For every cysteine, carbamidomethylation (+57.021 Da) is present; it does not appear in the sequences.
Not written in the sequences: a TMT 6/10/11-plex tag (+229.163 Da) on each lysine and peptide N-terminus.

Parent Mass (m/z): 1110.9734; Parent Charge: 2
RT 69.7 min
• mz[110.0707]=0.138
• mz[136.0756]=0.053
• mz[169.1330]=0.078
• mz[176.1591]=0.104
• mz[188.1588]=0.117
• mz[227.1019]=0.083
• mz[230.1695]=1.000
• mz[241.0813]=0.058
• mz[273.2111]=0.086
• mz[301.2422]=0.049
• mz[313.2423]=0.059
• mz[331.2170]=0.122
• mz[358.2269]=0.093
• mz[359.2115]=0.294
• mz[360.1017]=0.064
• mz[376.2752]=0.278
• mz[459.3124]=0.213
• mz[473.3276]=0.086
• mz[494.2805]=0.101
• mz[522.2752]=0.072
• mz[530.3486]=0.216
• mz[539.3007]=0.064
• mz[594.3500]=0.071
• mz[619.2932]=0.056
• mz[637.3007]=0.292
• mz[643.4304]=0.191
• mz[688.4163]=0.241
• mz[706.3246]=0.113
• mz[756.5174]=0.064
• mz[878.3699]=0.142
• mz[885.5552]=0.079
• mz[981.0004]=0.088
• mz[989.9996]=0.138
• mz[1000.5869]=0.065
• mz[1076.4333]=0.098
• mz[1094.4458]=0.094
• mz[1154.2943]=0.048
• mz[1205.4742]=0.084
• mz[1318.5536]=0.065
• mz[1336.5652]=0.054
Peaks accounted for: 376.28 is y1 | 594.35 is y3 | 359.21 is b1 | 522.28 is b2 | 637.30 is b3 | 459.31 is y2-CH4SO | 530.35 is y3-CH4SO | 643.43 is y4-CH4SO | 756.52 is y5-CH4SO | 885.56 is y6-CH4SO | 1000.59 is y7-CH4SO | 619.29 is b3-H2O | 706.32 is b4-H3PO4 | 878.37 is b6-H3PO4 | 331.22 is a1 | 494.28 is a2 | 136.08 is Y immonium | 230.17 is cleaved tag
Likeliest peptide: EYDS[Phospho]GDT[Phospho]DEIIAM[Oxidation]K 99%
Mods: phosphorylation on S4, phosphorylation on T7 and oxidation on M13
Molecular formula: C82[13C]8H145N17[15N]2O39P2S
Calculated monoisotopic mass: 2219.9352 Da
Precursor mass error: -1.3 ppm
Explained intensity: 63%
Backbone bonds with an ion: 5 of 13
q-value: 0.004
Protein match: Nucleolar protein 8 (NOL8, Q76FK4)
Location: 375-388
Observed mass: 2219.932 Da
Residues the ladder does not order: S4-I11, A12-M13

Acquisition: Sample origin: Homo sapiens. Experimental condition: strain: KKU-100; material: biliary tract cancer cells; extract: IMAC phosphopeptide enrichment. The enzyme used for digestion was trypsin. The data come from Q Exactive.